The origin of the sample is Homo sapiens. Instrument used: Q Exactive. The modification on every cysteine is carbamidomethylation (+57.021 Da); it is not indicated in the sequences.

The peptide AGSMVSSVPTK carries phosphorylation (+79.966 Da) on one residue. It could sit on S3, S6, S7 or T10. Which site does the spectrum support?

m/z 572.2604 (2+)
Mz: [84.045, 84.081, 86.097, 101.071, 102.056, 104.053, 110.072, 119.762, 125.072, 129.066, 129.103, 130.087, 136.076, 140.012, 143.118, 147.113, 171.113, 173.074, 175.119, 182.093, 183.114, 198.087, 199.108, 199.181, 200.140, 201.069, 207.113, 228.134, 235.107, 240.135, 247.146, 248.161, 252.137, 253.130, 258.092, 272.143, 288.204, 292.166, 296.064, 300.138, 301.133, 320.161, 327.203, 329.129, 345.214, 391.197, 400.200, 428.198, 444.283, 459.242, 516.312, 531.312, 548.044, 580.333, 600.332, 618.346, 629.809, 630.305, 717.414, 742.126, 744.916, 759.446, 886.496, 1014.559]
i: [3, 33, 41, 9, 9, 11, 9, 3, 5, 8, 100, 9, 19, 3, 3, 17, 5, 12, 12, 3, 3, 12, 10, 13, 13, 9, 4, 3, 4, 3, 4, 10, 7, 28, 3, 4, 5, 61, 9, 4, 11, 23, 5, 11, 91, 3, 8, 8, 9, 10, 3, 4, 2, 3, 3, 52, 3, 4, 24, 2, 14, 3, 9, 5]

The modification resides on S3; written in full, AGS(+79.97)MVSSVPTK. S3 fits b3+ at 296.064, y6+ at 618.346 and y7+ at 717.414; the alternative, S6, fails to. There is a fit between b3+ at 296.064, y6+ at 618.346 and y7+ at 717.414 and S3, and none between b3+ at 296.064, y6+ at 618.346 and y7+ at 717.414 and S7. The ions y3+ at 345.214, y6+ at 618.346 and y7+ at 717.414 fit S3 and not T10.

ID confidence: 99%
Fragment matches: 84.081 = immonium K-NH3 | 101.071 = a2+ | 104.053 = immonium M | 129.066 = b2+ | 129.103 = y1-H2O+ | 130.087 = y1-NH3+ | 147.113 = y1+ | 198.087 = b3-H3PO4+ | 248.161 = y2+ | 296.064 = b3+ | 327.203 = y3-H2O+ | 329.129 = b4-H3PO4+ | 345.214 = y3+ | 428.198 = b5-H3PO4+ | 444.283 = y4+ | 459.242 = y9-H3PO4++ | 531.312 = y5+ | 600.332 = y6-H2O+ | 618.346 = y6+ | 717.414 = y7+